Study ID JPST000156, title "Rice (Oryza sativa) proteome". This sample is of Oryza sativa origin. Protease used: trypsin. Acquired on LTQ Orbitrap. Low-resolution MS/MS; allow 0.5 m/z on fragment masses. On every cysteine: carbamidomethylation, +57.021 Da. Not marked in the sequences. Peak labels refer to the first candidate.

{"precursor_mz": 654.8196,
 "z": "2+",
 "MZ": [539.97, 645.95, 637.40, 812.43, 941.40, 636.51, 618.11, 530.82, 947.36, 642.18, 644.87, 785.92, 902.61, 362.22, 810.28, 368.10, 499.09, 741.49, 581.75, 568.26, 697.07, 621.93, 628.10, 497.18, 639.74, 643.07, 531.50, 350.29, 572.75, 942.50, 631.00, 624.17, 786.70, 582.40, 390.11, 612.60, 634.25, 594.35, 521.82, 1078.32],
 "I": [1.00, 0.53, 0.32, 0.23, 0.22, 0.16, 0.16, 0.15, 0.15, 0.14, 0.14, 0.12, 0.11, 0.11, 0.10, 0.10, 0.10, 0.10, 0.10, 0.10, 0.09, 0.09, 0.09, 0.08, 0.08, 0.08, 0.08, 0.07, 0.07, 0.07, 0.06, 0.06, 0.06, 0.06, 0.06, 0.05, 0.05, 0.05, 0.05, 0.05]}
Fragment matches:
ion	m/z
y9²⁺	539.97
prec-H2O²⁺	645.95
y7	812.43
y8	941.40
y9-H2O²⁺	530.82
b8	947.36
y3	362.22
b7	810.28
b3	368.10
y4	499.09
y6	741.49
b10²⁺	581.75
b5	568.26
b6	697.07
b4	497.18
b3-H2O	350.29
y8 13C	942.50
y5-H2O	594.35
y9	1078.32
Putative peptide: MVHEAELHSQK, secure, 99%
Modified residues: none
Mass error: -3.5 ppm
Residues whose order the peaks leave open: M1-V2, S9-Q10